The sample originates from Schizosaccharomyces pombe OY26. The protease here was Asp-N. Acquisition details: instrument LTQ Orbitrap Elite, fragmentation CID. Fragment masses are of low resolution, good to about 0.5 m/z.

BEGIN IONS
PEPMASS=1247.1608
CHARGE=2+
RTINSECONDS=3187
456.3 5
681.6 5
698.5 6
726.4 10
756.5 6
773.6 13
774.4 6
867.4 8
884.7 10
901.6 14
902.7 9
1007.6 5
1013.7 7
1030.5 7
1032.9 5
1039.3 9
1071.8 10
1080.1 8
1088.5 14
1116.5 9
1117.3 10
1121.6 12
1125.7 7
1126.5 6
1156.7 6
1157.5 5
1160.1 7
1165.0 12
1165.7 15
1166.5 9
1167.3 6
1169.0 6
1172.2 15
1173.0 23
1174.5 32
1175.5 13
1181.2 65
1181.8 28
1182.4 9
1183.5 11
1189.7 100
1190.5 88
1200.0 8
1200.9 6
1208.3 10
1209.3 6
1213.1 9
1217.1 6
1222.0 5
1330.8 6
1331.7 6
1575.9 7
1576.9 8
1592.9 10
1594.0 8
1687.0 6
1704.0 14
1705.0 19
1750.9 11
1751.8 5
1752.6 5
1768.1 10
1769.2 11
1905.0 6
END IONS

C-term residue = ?
The residue is glutamine (Q).

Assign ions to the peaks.
y(7) (773.6) | y(8) +K (901.6) | y(9) +E (1030.5) | y(12) +NVS (1330.8) | y(16) (1768.1) | y(16)²⁺ (884.7) | y(17) +H (1905.0) | y(21)²⁺ (1189.7) | b(6) (726.4) | b(9) +PAL (1007.6) | b(14) (1592.9) | b(18)²⁺ (1039.3) | b(21)²⁺ +VNG (1174.5) | y(7)-NH3 (756.5) | b(14)-NH3 (1575.9) | b(15)-NH3 (1704.0) | a(6) (698.5) | y(7) 13C (774.4) | y(8) 13C (902.7) | y(12) 13C (1331.7) | b(14)-NH3 13C (1576.9) | b(14) 13C (1594.0) | y(16) 13C (1769.2)

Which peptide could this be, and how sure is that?
DRAVFHPALRNVSEKPMKVNGQ [0.99]

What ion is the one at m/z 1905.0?
Ion y(17) is the peak at m/z 1905.0: the last 17 residues (HPALRNVSEKPMKVNGQ), charge 1+.